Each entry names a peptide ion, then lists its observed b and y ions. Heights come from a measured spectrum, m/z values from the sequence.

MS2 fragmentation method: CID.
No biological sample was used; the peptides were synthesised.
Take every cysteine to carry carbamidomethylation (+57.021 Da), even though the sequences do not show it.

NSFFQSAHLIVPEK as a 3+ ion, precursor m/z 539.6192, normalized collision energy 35
202.0822 8 b2
349.1506 9 b3
349.7260 2 y6++
373.2082 3 y3
418.2554 3 y7++
453.7740 2 y8++
460.2065 4 b8++
472.2766 2 y4
496.2191 4 b4
497.2900 7 y9++
516.7485 2 b9++
561.3193 10 y10++
573.2905 7 b10++
585.3607 2 y5
634.8535 44 y11++
698.4447 7 y6
708.3877 100 y12++
711.3097 8 b6
735.8724 8 b13++
751.9037 10 y13++
919.4057 1 b8

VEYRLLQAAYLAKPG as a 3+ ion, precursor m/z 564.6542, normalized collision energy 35
173.0921 10 y2
301.1870 25 y3
324.6894 6 y6++
360.2080 3 y7++
372.2242 16 y4
395.7265 2 y8++
451.7584 8 b7++
485.3082 17 y5
487.2769 15 b8++
516.2979 3 y10++
522.7955 17 b9++
548.2827 11 b4
604.3271 30 b10++
648.3715 15 y6
661.3668 39 b5
696.3877 98 b12++
719.4086 8 y7
732.4221 4 y13++
760.4352 100 b13++
790.4457 10 y8
808.9616 2 b14++
902.5094 4 b7
973.5466 3 b8
1044.5836 7 b9
1207.6470 4 b10
1391.7682 4 b12

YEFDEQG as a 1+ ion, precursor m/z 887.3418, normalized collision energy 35
293.1132 11 b2
333.1405 2 y3
440.1816 10 b3
448.1674 5 y4
555.2086 23 b4
595.2358 34 y5
684.2512 58 b5
812.3098 100 b6

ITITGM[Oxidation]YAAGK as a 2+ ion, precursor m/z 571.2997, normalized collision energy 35
204.1343 9 y2
215.1390 26 b2
255.1396 3 y5++
275.1714 14 y3
328.2231 2 b3
346.2085 6 y4
407.6918 1 y8++
429.2708 22 b4
464.2339 100 y9++
486.2922 2 b5
509.2718 5 y5
514.7577 16 y10++
633.3276 3 b6
656.3073 6 y6
713.3287 71 y7
796.3909 4 b7
814.3763 98 y8
867.4280 8 b8
927.4604 97 y9
938.4652 9 b9
995.4866 4 b10
1028.5081 11 y10

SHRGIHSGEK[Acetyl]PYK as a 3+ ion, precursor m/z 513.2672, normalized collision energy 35
147.1128 3 y1
204.1181 1 y3++
225.0982 9 b2
276.1561 4 b5++
310.1761 5 y2
344.6855 99 b6++
353.6921 9 y5++
381.1993 6 b3
382.2029 3 y6++
388.2015 41 b7++
407.2289 37 y3
416.7123 14 b8++
425.7189 17 y7++
438.2208 6 b4
481.2336 43 b9++
494.2484 43 y8++
550.7904 4 y9++
551.3049 45 b5
566.2863 66 b10++
577.3344 24 y4
579.3011 9 y10++
614.8127 19 b11++
657.3517 20 y11++
688.3638 44 b6
696.3444 100 b12++
706.3770 18 y5
725.8811 2 y12++
763.3985 49 y6
775.3958 1 b7
832.4172 7 b8
850.4305 94 y7
961.4598 4 b9
987.4894 2 y8
1131.5654 4 b10

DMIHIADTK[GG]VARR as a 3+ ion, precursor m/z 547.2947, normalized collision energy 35
175.1190 2 y1
247.0747 13 b2
251.1664 7 y4++
360.1588 2 b3
372.2354 2 y5++
402.2572 1 y3
422.7592 43 y6++
480.2727 8 y7++
497.2177 19 b4
501.3256 2 y4
515.7913 61 y8++
572.3333 61 y9++
610.3018 8 b5
619.8135 1 b10++
640.8627 100 y10++
681.3389 3 b6
697.4048 34 y11++
733.3826 3 b12++
762.9250 2 y12++
796.3658 9 b7
844.5112 2 y6

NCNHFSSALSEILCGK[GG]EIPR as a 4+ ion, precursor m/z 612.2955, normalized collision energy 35
252.8169 1 y5+++
272.1717 13 y2
275.0808 3 b2
325.1676 2 y7+++
337.1292 2 b5++
362.8623 2 y8+++
378.7218 3 y5++
380.6452 3 b6++
385.2558 6 y3
389.1238 1 b3
400.5570 1 y9+++
407.2325 5 y6++
424.1612 3 b7++
443.5712 4 y10+++
459.6798 7 b8++
472.5819 10 y11+++
487.2478 18 y7++
510.2766 16 y12+++
514.2984 8 y4
516.2218 15 b9++
526.1827 6 b4
533.9556 8 y13+++
543.7899 32 y8++
559.7378 7 b10++
562.9663 5 y14+++
591.9770 13 y15+++
600.3319 29 y9++
624.2591 10 b11++
640.9998 3 y16+++
644.9612 3 b16+++
664.8532 15 y10++
673.2511 5 b5
680.8011 8 b12++
686.6861 5 y17+++
687.9754 4 b17+++
708.3692 100 y11++
724.7004 13 y18+++
725.6701 13 b18+++
737.3432 3 b13++
756.4363 5 y5
760.2831 6 b6
764.9113 28 y12++
778.0439 10 y19+++
800.4298 6 y13++
813.4577 7 y6
817.3585 7 b14++
843.9458 10 y14++
845.8693 2 b15++
847.3152 3 b7
887.4618 5 y15++
918.3523 11 b8
973.4884 7 y7
1031.4364 7 b9
1086.5724 2 y8
1088.0015 1 b18++

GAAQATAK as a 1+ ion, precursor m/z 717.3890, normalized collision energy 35
218.1499 5 y2
319.1976 78 y3
328.1616 17 b4
390.2347 76 y4
399.1987 41 b5
500.2463 78 b6
518.2933 46 y5
571.2834 100 b7
589.3304 83 y6
660.3675 5 y7